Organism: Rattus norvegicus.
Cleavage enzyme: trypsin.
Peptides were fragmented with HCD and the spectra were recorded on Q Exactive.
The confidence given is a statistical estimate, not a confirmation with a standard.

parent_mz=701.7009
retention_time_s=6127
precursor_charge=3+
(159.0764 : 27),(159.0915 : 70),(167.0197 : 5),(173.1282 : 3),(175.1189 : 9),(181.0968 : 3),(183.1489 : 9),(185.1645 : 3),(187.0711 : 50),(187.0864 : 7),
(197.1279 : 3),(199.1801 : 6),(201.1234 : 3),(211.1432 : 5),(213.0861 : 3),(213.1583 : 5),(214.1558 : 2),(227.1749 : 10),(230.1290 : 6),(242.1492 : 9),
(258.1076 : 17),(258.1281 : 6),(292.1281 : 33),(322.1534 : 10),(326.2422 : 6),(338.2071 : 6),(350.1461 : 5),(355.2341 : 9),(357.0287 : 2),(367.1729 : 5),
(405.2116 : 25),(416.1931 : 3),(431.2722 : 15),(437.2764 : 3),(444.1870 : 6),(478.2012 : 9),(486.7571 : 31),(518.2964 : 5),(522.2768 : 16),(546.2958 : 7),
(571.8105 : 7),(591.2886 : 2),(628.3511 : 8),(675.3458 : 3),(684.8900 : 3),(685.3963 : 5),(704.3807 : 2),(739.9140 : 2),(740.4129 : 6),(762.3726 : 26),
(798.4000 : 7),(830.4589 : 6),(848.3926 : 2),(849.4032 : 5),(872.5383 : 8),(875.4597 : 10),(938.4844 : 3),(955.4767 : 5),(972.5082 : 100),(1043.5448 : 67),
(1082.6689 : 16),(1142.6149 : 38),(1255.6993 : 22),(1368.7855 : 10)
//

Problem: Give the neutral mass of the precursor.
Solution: 2102.081 Da = 3 × (m/z − 1.00728).

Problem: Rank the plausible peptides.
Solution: DAAWYQLLVAPLSEDQKR, probability 0.99

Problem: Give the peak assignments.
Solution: 175.1189 (y1), 431.2722 (y3), 546.2958 (y4), 675.3458 (y5), 762.3726 (y6), 875.4597 (y7), 972.5082 (y8), 486.7571 (y8++), 1043.5448 (y9), 522.2768 (y9++), 1142.6149 (y10), 571.8105 (y10++), 1255.6993 (y11), 628.3511 (y11++), 1368.7855 (y12), 684.8900 (y12++), 830.4589 (y14++), 187.0711 (b2), 258.1076 (b3), 444.1870 (b4), 848.3926 (b7), 955.4767 (y8-NH3), 739.9140 (y13-H2O++), 740.4129 (y13-NH3++), 159.0764 (a2), 416.1931 (a4), 173.1282 (int(LS-CO)), 183.1489 (int(PL-CO)), 185.1645 (int(LV-CO)), 199.1801 (int(LL-CO)), 201.1234 (int(LS)), 211.1432 (int(PL)), 213.1583 (int(LV)), 214.1558 (int(QL-CO)), 227.1749 (int(LL)), 242.1492 (int(QL)), 292.1281 (int(YQ)), 326.2422 (int(LLV)), 355.2341 (int(QLL)), 405.2116 (int(YQL)), 518.2964 (int(YQLL)), 591.2886 (int(WYQL)), 159.0915 (immonium W)

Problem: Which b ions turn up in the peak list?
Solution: b2, b3, b4 and b7.